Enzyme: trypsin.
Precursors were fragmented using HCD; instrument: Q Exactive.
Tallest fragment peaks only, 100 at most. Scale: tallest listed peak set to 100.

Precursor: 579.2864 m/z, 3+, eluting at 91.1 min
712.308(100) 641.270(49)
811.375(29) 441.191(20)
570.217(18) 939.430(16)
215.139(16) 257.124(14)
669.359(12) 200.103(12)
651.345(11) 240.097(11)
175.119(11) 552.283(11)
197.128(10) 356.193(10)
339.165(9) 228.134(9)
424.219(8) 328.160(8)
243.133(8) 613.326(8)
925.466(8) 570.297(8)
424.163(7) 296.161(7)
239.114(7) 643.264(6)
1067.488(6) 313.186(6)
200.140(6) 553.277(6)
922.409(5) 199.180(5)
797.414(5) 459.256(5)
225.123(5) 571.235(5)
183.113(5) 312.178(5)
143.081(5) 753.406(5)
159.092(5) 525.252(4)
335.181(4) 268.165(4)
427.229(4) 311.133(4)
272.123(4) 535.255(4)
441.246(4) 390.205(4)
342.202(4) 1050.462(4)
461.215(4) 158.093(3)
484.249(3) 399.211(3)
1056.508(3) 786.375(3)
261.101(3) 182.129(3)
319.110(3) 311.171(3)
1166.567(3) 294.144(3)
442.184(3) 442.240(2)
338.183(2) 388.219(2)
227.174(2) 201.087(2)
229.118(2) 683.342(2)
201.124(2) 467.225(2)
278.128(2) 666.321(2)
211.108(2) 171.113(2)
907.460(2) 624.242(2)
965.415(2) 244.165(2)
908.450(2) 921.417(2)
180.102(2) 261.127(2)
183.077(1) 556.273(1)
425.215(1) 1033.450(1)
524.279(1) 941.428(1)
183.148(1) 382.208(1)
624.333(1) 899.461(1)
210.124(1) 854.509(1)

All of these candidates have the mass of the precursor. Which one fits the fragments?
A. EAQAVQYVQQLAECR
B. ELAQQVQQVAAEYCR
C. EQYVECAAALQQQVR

Answer: B (ELAQQVQQVAAEYCR). Ion types: b and y; matched: 3 for A, 13 for B and 2 for C.

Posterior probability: 0.99
Peak assignments:
175.12,y1
278.13,y2
441.19,y3
641.27,y5
712.31,y6
811.38,y7
939.43,y8
1067.49,y9
1166.57,y10
243.13,b2
669.36,b6
797.41,b7
925.47,b8
158.09,y1-17
261.10,y2-17
424.16,y3-17
624.24,y5-17
921.42,y8-18
922.41,y8-17
461.22,y8-18(2+)
1050.46,y9-17
525.25,y9-18(2+)
225.12,b2-18
296.16,b3-18
424.22,b4-18
552.28,b5-18
651.35,b6-18
907.46,b8-18
908.45,b8-17
215.14,a2
143.08,internal AA
171.11,internal VA
183.08,internal AE-18
200.10,internal AQ
200.14,internal QV-28
201.09,internal AE
228.13,internal QV
257.12,internal QQ
272.12,internal AAE
313.19,internal LAQ
328.16,internal AQQ
356.19,internal QQV
427.23,internal AQQV
441.25,internal LAQQ
484.25,internal QQVQ